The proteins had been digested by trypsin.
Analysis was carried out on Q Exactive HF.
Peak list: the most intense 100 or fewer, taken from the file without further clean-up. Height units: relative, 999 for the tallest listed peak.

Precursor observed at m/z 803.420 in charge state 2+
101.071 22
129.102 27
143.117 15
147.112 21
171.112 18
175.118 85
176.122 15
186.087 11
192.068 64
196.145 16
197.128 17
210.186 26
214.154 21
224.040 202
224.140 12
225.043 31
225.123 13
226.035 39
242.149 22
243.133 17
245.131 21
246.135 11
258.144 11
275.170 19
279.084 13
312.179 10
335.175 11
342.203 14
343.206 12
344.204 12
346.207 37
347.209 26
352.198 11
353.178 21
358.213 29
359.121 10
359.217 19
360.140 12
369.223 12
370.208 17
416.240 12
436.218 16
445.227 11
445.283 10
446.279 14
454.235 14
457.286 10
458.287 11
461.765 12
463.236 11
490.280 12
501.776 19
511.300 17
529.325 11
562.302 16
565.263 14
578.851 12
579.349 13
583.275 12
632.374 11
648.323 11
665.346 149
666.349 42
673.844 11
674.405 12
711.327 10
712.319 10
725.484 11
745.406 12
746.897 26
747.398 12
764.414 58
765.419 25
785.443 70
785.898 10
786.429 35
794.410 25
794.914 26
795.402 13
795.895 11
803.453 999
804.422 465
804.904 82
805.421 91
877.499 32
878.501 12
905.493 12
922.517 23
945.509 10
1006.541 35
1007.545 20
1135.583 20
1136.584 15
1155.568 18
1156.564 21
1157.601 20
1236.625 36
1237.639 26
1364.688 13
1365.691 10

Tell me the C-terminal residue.
R, that is, arginine.

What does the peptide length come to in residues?
Length: 14 residues.

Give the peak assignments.
175.118 y1
312.179 y2
665.346 y6
764.414 y7
877.499 y8
1006.541 y9
1135.583 y10
1236.625 y11
1364.688 y12
242.149 b2
370.208 b3
648.323 y6-NH3
673.844 y12-H2O++
224.140 b2-H2O
225.123 b2-NH3
352.198 b3-H2O
353.178 b3-NH3
583.275 b5-NH3
711.327 b6-H2O
712.319 b6-NH3
101.071 a1
214.154 a2
794.410 precursor-H2O++
342.203 internal EIV
360.140 internal TEE
176.122 y1 M+1
666.349 y6 M+1
765.419 y7 M+1
794.914 precursor-H2O++ M+1
878.501 y8 M+1
1007.545 y9 M+1
1136.584 y10 M+1
1365.691 y12 M+1

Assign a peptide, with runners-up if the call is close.
QLQTEEIVPNAAHR (confident, 99%)

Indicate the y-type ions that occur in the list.
y1, y2, y6, y7, y8, y9, y10, y11 and y12.

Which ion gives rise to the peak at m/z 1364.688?
Ion y12 is the peak at m/z 1364.688: the last 12 residues (QTEEIVPNAAHR), charge 1+.

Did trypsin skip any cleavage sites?
None were missed.

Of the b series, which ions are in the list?
b2 and b3.